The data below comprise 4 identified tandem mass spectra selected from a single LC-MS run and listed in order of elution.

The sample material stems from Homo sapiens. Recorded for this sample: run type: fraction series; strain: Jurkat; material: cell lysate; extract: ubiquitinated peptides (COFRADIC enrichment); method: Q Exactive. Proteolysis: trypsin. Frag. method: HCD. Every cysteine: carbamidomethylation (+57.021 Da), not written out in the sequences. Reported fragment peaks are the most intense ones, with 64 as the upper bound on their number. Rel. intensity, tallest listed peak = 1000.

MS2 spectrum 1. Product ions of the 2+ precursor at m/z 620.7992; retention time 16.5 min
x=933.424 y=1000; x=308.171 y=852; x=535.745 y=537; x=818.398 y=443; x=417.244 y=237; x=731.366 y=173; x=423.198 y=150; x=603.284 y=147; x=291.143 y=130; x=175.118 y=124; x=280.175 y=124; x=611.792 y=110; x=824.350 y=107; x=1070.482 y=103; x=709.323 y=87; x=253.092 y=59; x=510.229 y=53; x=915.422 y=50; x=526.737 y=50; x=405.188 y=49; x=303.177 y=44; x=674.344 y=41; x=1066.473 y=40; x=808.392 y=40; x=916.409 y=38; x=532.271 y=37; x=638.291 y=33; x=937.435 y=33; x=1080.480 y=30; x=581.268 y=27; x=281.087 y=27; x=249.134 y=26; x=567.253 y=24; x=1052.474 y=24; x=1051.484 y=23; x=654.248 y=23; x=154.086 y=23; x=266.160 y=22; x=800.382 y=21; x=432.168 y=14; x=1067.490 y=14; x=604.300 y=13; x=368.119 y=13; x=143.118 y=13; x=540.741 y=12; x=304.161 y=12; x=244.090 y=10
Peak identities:
ion	m/z
y1 +R	175.118
y2 +E	304.161
y3 +L	417.244
y4 +D	532.271
y6 +AA	674.344
y7 +G	731.366
y8 +S	818.398
y9 +D	933.424
y10 +H	1070.482
y10++	535.745
b2 +(ac)-KH	308.171
b3 +D	423.198
b4 +S	510.229
b5 +G	567.253
b6 +A	638.291
b7 +A	709.323
b8 +D	824.350
b9 +L	937.435
b10 +E	1066.473
y8-H2O	800.382
y9-H2O	915.422
y10-H2O	1052.474
y10-H2O++	526.737
b2-NH3	291.143
b3-H2O	405.188
a1	143.118
a2	280.175
parent-H2O++	611.792
int HD	253.092
ID: (ac)-KHDSGAADLER [0.98]

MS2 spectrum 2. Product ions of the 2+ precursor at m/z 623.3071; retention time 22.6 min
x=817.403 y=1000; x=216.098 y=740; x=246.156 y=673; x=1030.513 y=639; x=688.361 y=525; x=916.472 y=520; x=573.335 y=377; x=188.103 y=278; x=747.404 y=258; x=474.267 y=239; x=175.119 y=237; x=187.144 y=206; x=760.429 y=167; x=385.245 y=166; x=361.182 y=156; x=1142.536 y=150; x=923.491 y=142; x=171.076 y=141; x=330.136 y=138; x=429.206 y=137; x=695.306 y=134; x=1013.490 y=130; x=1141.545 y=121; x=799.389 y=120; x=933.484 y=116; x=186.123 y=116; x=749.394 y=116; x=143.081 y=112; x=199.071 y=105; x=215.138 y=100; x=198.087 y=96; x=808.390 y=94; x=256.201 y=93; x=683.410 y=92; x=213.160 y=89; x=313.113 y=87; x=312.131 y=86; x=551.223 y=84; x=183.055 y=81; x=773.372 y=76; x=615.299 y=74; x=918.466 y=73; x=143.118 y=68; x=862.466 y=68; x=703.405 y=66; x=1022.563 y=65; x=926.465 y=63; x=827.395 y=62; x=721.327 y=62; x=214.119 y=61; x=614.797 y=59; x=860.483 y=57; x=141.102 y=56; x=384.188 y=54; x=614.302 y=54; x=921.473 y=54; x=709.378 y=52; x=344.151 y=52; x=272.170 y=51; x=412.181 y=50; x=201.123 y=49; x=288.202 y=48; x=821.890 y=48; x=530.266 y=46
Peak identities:
ion	m/z
y1 +R	175.119
y2 +A	246.156
y3 +N(deam)	361.182
y4 +L	474.267
y5 +V	573.335
y6 +D	688.361
y7 +E	817.403
y8 +V	916.472
y9 +N	1030.513
b2 +NT	216.098
b4 +NV	429.206
y7-H2O	799.389
y9-NH3	1013.490
b2-H2O	198.087
b2-NH3	199.071
b3-H2O	312.131
b3-NH3	313.113
b4-NH3	412.181
a2	188.103
parent-H2O++	614.302
parent-NH3++	614.797
int NV-CO	186.123
int VL	213.160
int NV	214.119
parent-NH3++ isotope	615.299
ID: NTNVEDVLN(deam)AR [0.99]

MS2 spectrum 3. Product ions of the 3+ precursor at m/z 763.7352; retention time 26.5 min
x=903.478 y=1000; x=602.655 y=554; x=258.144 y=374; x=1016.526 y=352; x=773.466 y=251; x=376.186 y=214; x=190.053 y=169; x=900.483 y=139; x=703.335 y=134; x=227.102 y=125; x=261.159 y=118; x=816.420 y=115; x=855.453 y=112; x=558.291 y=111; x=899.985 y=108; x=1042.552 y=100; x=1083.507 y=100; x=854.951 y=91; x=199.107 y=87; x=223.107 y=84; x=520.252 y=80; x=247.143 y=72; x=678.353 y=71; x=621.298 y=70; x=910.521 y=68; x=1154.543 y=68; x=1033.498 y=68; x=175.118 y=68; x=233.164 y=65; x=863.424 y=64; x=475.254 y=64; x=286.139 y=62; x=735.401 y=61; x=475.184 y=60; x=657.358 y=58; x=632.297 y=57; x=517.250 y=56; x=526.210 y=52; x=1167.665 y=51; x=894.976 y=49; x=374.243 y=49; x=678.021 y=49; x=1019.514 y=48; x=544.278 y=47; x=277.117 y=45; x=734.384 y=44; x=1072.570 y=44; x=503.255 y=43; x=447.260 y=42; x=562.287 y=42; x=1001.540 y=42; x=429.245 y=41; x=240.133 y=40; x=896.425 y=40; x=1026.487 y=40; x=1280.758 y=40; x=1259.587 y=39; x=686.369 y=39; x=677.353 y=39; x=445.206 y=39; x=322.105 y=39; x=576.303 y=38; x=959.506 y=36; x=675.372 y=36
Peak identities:
ion	m/z
y1 +R	175.118
y7	773.466
y8 +H	910.521
y11 +GSL	1167.665
y16++	854.951
y17++ +P	903.478
y19++ +PE	1016.526
y19+++	678.021
b2 +(ac)-SK	258.144
b2-H2O	240.133
int DLG	286.139
int LLF	374.243
int PPSED	526.210
y19+++ isotope	678.353
y16++ isotope	855.453
ID: (ac)-SKPEPPSEDLGSLHPGALLFR [0.90]

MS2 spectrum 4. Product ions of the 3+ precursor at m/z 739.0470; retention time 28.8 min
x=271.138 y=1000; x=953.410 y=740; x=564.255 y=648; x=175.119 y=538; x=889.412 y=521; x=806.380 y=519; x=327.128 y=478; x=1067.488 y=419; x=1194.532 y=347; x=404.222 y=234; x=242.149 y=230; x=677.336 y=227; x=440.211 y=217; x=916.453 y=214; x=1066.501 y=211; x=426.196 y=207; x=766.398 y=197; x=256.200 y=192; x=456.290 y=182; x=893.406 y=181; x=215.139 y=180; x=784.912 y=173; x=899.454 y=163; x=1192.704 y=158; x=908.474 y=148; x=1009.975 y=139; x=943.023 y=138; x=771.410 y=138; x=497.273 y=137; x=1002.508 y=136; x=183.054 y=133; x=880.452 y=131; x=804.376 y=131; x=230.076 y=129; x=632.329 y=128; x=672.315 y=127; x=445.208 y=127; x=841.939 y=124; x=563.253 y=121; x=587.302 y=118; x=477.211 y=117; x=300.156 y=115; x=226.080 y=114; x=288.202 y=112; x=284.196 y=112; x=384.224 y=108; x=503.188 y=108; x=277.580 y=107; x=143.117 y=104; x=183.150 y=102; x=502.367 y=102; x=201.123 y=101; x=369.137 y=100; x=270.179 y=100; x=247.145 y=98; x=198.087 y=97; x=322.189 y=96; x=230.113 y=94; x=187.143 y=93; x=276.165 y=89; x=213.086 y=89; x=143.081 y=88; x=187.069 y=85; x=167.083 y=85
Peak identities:
ion	m/z
y1 +R	175.119
y2 +T	276.165
y4 +GA	404.222
y5 +C	564.255
y6 +L	677.336
y7 +E	806.380
y8 +M(ox)	953.410
y8++	477.211
y9 +I	1066.501
y16++	916.453
b2 +AA	143.081
b3 +Q	271.138
b4 +L	384.224
b9	908.474
y8-CH4SO	889.412
int GAT	230.113
int PND	327.128
int PNDV	426.196
int LPND	440.211
ID: AAQLPNDVVLQIM(ox)ELCGATR [0.99]